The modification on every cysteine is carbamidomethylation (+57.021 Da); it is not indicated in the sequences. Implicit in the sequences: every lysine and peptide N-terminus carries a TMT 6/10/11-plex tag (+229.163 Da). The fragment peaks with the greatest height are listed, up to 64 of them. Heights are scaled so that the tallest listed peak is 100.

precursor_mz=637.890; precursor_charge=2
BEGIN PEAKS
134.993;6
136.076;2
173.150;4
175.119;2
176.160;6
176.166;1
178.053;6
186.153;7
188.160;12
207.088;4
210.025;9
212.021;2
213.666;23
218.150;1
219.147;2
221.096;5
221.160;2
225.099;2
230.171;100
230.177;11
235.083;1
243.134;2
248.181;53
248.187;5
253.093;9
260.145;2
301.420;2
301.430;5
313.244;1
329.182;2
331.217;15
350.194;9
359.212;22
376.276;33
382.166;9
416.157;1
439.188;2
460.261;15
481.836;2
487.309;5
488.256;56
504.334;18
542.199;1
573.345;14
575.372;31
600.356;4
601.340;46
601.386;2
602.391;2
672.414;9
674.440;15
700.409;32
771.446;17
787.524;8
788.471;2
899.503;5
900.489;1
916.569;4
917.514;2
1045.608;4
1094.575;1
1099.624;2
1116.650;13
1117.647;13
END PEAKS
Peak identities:
- cleaved tag, 230.171
- b2, 488.256
- b3, 601.340
- y1, 376.276
- b4, 700.409
- y3, 575.372
- b1, 359.212
- y2, 504.334
- b5, 771.446
- a1, 331.217
- y4, 674.440
- a2, 460.261
- a3, 573.345
- a4, 672.414
- y5, 787.524
- b6, 899.503
- y2-NH3, 487.309
- y6, 916.569
- int(EL), 243.134
Candidate: EELVAQK - 0.99
Calculated mass: 1273.7647 Da
Matched intensity: 63%
Bond coverage: 6 of 6
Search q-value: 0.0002
From protein: Genetic suppressor element 1 (Gse1, Q3U3C9)
Location: 808-814
Protein's organism: Mus musculus
Neutral mass: 1273.765 Da
Order not shown by the fragments: none

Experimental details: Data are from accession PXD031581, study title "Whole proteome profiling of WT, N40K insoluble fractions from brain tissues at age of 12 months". Origin (species): Mus musculus. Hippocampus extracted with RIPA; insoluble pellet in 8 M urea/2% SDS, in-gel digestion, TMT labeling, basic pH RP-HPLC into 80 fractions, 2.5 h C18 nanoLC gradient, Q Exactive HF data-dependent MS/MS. Sample details: run type: fraction series; material: hippocampus; time: 12 months of age; extract: RIPA-insoluble fraction (8 M urea, 2% SDS); tmt mix: wild type and N40K transgenic; fraction: 36. Enzyme used for proteolysis: trypsin. Fragmentation was carried out by HCD, with Q Exactive HF as the instrument.